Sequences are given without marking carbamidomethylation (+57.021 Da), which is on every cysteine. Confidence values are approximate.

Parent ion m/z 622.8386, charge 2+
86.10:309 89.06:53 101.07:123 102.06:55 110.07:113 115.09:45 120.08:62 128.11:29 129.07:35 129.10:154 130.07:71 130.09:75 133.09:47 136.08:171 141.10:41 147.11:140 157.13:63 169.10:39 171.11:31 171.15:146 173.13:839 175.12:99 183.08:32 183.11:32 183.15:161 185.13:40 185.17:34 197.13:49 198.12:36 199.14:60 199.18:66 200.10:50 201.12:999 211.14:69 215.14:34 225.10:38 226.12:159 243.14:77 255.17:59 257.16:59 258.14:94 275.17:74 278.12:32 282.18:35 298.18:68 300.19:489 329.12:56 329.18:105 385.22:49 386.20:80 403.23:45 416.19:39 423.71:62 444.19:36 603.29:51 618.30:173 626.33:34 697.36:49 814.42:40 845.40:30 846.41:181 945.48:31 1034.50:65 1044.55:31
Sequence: TVVVPQW(+31.99)QQK
Chance of being right: 85%
Other contenders: other [15%]
Elemental formula: C56H89N15O17
Explained intensity: 61%
Backbone bonds with an ion: 6 of 9
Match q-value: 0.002
Peaks accounted for: 147.11 y1, 275.17 y2, 403.23 y3, 846.41 y6, 423.71 y6 2+, 945.48 y7, 1044.55 y8, 201.12 b2, 300.19 b3, 129.10 y1-H2O, 130.09 y1-NH3, 257.16 y2-H2O, 258.14 y2-NH3, 385.22 y3-H2O, 386.20 y3-NH3, 603.29 y4-H2O, 183.11 b2-H2O, 282.18 b3-H2O, 173.13 a2, 171.15 int. VV-CO, 197.13 int. VP, 198.12 int. PQ-CO, 199.14 int. VV, 226.12 int. PQ, 444.19 int. PQW(+31.99), 101.07 imm Q

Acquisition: Species listed for the study: Caenorhabditis elegans and Homo sapiens. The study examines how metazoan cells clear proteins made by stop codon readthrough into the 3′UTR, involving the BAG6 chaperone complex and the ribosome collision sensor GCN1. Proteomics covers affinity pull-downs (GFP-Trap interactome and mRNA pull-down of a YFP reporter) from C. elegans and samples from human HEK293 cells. The proteins had been digested by trypsin. Acquired on Q Exactive HF with HCD.